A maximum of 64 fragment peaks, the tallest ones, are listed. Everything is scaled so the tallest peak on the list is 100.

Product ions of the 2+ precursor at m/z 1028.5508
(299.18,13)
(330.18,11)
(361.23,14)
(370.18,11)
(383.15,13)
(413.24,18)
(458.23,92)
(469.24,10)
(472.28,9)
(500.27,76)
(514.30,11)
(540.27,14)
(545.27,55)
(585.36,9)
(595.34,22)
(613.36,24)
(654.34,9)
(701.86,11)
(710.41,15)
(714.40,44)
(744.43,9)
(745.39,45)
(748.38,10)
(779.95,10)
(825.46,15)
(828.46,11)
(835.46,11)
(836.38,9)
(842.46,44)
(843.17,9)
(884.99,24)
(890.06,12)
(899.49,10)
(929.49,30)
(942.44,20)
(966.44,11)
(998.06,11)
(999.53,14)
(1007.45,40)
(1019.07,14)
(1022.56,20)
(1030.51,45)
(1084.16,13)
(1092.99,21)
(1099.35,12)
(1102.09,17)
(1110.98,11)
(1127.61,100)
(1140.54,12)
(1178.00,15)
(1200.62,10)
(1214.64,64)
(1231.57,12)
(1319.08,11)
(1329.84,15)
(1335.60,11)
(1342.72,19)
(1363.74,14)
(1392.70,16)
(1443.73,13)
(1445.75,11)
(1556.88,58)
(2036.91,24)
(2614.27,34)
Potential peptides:
  TGEIVLTQSPATLSLSPGER (firm)
Calculated monoisotopic mass: 2055.0848 Da; Error: +1.1 ppm; Matched intensity: 48%; Order not fixed by the main ion series: T1-E3, P10-L13, S14-L15, P17-R20
Peak assignments:
y4	458.23
y5	545.27
y7	745.39
y11	1127.61
y12	1214.64
y13	1342.72
y14	1443.73
y16 2+	828.46
y17 2+	884.99
b5	500.27
b6	613.36
b7	714.40
b8	842.46
b9	929.49
b6-H2O	595.34
a5	472.28
a6	585.36

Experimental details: Taxon: Homo sapiens. The study asks which factors drive structural valve deterioration of bioprosthetic heart valves fixed with ethylene glycol diglycidyl ether (EGDE) instead of glutaraldehyde. Proteomes of EGDE-treated bioprosthetic valves explanted because of structural valve deterioration were compared with native aortic valves excised for calcific aortic valve disease. Leaflet tissue homogenised in T-PER with protease inhibitors, acetone precipitation, urea, DTT/iodoacetamide, trypsin digestion, C18 ZipTip desalting; nanoUHPLC C18 (Bruker Fifteen column), timsTOF Pro DDA-PASEF, positive mode. Peptides were generated by digestion with trypsin.